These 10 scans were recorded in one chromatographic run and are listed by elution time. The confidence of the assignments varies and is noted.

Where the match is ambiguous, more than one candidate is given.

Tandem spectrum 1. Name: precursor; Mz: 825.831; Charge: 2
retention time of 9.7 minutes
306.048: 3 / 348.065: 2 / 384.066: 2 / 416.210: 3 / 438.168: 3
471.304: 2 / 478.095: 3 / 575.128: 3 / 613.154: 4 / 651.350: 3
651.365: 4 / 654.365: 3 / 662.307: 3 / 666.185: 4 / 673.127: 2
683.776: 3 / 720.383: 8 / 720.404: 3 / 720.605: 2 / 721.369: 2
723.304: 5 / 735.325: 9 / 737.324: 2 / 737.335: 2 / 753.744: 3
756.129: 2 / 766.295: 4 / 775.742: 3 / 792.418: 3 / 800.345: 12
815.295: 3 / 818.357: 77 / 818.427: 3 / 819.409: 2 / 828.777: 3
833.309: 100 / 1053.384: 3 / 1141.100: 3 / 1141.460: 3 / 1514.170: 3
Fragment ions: no assignments
Plausible peptides: no peptide assigned

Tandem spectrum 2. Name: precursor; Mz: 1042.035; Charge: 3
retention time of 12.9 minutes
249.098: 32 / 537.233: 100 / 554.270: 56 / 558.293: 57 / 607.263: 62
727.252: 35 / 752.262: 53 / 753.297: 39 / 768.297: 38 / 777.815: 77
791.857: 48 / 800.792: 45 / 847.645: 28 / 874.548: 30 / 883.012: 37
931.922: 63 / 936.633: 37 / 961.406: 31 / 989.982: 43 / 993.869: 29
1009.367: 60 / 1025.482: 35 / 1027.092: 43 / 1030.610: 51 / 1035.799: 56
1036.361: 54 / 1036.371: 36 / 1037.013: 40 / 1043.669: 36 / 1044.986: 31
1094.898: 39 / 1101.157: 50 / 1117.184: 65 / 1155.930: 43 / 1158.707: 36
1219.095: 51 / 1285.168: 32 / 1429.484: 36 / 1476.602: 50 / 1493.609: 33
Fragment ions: no assignments
Plausible peptides: not identified

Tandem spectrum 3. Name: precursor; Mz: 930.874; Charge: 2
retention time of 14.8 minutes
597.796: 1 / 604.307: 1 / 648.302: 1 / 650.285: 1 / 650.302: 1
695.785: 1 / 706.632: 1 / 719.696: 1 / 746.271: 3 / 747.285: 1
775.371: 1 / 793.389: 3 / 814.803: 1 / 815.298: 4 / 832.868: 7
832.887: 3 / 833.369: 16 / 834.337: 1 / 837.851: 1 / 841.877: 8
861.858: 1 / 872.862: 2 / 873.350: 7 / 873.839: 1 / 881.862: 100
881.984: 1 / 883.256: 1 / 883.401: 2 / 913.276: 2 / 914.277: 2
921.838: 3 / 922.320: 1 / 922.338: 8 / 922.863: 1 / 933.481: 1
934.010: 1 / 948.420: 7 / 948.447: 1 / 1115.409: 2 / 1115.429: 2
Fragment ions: no assignments
Plausible peptides: not identified

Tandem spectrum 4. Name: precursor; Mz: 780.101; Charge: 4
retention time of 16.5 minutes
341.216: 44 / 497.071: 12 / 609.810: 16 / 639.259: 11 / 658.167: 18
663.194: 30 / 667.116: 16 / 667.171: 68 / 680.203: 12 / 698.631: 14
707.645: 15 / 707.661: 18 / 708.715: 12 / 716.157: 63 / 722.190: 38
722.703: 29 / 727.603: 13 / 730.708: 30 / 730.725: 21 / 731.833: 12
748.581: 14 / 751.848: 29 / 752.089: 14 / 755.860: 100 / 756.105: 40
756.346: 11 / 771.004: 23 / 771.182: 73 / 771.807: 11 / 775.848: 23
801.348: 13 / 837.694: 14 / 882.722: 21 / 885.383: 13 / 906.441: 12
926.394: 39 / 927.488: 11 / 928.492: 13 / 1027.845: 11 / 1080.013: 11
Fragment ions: no assignments
Plausible peptides: unidentified

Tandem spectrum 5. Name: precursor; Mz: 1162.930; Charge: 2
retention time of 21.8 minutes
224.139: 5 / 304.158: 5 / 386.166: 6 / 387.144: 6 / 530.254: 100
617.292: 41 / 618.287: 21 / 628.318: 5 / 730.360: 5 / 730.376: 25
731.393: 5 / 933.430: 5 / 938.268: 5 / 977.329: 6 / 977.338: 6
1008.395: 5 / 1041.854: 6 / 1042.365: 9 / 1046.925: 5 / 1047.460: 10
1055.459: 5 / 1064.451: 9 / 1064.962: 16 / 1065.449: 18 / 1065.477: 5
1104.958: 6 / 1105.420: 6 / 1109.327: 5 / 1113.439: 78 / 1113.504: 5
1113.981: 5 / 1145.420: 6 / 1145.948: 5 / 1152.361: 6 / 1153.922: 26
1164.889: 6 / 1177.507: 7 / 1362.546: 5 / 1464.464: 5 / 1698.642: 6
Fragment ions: no assignments
Plausible peptides: unassigned

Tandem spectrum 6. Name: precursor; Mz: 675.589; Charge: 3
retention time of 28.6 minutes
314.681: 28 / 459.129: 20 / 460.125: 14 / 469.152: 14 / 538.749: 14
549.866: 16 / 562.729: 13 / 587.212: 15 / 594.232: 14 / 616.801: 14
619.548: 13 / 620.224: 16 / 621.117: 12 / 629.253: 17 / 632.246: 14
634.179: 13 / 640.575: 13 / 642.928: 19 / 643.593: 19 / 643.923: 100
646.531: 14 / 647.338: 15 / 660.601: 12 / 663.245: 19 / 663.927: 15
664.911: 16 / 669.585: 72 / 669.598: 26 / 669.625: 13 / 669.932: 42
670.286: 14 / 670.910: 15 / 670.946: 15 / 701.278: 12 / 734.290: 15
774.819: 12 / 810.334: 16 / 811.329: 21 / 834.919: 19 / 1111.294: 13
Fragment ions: no assignments
Plausible peptides: unknown

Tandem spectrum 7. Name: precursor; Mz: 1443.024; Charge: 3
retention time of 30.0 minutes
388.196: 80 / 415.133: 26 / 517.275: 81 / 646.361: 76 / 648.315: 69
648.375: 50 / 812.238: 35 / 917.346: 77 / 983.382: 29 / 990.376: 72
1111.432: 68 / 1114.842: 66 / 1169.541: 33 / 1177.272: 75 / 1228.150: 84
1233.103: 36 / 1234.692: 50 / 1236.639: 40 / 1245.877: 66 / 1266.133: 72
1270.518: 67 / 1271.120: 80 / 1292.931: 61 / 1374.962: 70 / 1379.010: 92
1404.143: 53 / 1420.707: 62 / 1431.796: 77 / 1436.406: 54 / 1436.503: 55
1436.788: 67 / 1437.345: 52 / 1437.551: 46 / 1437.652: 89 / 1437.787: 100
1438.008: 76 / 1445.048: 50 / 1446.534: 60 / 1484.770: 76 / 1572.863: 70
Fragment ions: no assignments
Plausible peptides: no peptide assigned

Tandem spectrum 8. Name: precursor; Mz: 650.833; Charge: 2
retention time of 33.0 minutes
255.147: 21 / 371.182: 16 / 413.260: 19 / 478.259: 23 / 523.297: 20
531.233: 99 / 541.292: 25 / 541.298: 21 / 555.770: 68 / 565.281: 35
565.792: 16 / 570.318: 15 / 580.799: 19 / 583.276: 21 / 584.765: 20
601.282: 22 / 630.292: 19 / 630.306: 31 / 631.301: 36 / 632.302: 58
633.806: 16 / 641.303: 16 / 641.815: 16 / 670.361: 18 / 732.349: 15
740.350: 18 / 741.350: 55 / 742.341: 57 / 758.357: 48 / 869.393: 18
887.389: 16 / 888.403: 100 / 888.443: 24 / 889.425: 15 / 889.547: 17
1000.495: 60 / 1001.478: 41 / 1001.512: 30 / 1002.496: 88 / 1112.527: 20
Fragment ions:
* 888.443 = y7
* 1001.512 = y8
* 565.792 = y9++
* 541.298 = b5
* 1112.527 = y9-H2O
* 523.297 = b5-H2O
Plausible peptides:
1. LGELQDEARNR (tentative)

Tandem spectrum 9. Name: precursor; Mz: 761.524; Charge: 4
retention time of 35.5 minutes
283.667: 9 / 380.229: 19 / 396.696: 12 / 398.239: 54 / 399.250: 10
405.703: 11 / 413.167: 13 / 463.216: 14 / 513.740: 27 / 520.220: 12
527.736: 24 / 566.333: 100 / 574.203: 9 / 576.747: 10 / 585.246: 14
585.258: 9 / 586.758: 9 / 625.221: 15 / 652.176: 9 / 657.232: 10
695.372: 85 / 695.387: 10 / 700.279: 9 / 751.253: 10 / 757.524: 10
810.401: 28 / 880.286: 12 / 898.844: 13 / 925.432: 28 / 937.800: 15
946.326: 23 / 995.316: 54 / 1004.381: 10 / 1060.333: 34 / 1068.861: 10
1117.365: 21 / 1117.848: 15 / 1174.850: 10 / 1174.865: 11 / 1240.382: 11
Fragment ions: no assignments
Plausible peptides: no confident match

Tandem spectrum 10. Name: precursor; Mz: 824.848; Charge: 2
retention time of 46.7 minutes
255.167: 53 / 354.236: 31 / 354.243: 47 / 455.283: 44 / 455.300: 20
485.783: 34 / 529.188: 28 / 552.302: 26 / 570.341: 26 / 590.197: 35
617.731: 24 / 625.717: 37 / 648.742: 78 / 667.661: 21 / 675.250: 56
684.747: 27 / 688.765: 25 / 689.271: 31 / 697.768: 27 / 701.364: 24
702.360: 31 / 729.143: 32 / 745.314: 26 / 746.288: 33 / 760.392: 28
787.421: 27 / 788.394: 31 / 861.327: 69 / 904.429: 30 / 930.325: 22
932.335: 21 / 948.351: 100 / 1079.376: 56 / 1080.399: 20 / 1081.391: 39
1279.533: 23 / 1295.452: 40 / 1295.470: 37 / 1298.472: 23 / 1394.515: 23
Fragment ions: no assignments
Plausible peptides: unknown

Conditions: Source organism: Homo sapiens. The sample: strain: HEK293T; material: cell lysate; extract: TiO2 phosphopeptide enrichment. Protein cleavage by trypsin.